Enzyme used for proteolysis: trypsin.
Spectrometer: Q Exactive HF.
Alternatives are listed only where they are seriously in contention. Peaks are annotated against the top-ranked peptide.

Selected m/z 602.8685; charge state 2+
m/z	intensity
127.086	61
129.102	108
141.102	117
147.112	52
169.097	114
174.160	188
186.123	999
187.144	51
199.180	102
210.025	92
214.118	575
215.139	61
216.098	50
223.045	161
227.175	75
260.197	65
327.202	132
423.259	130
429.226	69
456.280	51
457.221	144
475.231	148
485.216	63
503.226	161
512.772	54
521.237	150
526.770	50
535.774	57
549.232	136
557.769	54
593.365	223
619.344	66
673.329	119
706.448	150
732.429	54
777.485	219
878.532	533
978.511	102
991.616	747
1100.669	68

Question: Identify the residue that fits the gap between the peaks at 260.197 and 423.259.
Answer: The residue mass of tyrosine (Y) is 163.063, which matches the gap of 163.062.

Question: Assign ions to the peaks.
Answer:
| m/z | ion |
|---|---|
| 147.112 | y1 +K |
| 260.197 | y2 +L |
| 423.259 | y3 +Y |
| 593.365 | y5 +GL |
| 706.448 | y6 +I |
| 777.485 | y7 +A |
| 878.532 | y8 +T |
| 991.616 | y9 +I |
| 214.118 | b2 +NV |
| 327.202 | b3 +I |
| 129.102 | y1-18 |
| 186.123 | a2 |
| 187.144 | internal IT-28 |
| 215.139 | internal IT |

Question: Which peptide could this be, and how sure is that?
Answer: NVITAIGLYLK
Confidence: high

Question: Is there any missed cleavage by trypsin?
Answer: None present.

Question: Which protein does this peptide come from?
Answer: ATP-dependent RNA helicase eIF4A (TIF1, P87206), residues 109 to 119.

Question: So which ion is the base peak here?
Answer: The peak at m/z 186.123 is assigned to a2, which represents the first 2 residues (NV), charge 1+, minus CO.

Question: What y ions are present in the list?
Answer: y1, y2, y3, y5, y6, y7, y8 and y9.